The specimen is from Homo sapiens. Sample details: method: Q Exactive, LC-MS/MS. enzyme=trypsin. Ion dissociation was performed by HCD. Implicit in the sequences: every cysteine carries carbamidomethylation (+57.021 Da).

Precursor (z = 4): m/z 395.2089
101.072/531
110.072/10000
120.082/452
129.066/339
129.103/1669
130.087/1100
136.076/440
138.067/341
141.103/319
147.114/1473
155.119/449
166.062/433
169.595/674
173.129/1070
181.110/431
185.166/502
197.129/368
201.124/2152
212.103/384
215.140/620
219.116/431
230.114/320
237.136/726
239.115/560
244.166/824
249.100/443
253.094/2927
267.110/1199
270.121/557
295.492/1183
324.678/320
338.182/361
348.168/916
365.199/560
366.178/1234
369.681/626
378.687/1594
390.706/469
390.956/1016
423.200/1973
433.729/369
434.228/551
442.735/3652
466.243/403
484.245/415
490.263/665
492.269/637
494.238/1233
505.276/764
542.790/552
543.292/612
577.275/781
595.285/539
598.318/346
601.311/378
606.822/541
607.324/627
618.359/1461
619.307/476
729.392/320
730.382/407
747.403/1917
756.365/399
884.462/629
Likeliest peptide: HDIGATVHELSRDK, 99%
Mods: none; Monoisotopic mass: 1576.7958 Da; Precursor mass error: +6.8 ppm; Intensity explained: 79%; Source protein: Phenylalanine-4-hydroxylase (PAH, P00439); Neutral mass: 1576.806 Da; Order taken from the database: H1-D2, S11-D13
Annotation:
101.072/531 "int(GA-28)"
110.072/10000 "Imm-H"
120.082/452 "?"
129.066/339 "int(GA)"
129.103/1669 "y1-18"
130.087/1100 "y1-17"
136.076/440 "?"
138.067/341 "?"
141.103/319 "?"
147.114/1473 "y1"
155.119/449 "?"
166.062/433 "?"
169.595/674 "?"
173.129/1070 "int(TV-28)"
181.110/431 "?"
185.166/502 "?"
197.129/368 "?"
201.124/2152 "int(TV)"
212.103/384 "b4^2"
215.140/620 "?"
219.116/431 "?"
230.114/320 "int(GAT)"
237.136/726 "int(VH)"
239.115/560 "int(HE-28)"
244.166/824 "?"
249.100/443 "int(HE-18)"
253.094/2927 "b2"
267.110/1199 "int(HE)"
270.121/557 "?"
295.492/1183 "y7^3"
324.678/320 "?"
338.182/361 "a3"
348.168/916 "b3-18"
365.199/560 "y6-18^2"
366.178/1234 "b3"
369.681/626 "?"
378.687/1594 "?"
390.706/469 "prec-18^4"
390.956/1016 "prec-17^4"
423.200/1973 "b4"
433.729/369 "y7-18^2"
434.228/551 "?"
442.735/3652 "y7^2"
466.243/403 "a5"
484.245/415 "?"
490.263/665 "?"
492.269/637 "y8^2"
494.238/1233 "b5"
505.276/764 "y4"
542.790/552 "y9^2"
543.292/612 "y9^2 13C"
577.275/781 "b6-18"
595.285/539 "b6"
598.318/346 "?"
601.311/378 "?"
606.822/541 "y11^2"
607.324/627 "y11^2 13C"
618.359/1461 "y5"
619.307/476 "?"
729.392/320 "y6-18"
730.382/407 "y6-17"
747.403/1917 "y6"
756.365/399 "?"
884.462/629 "y7"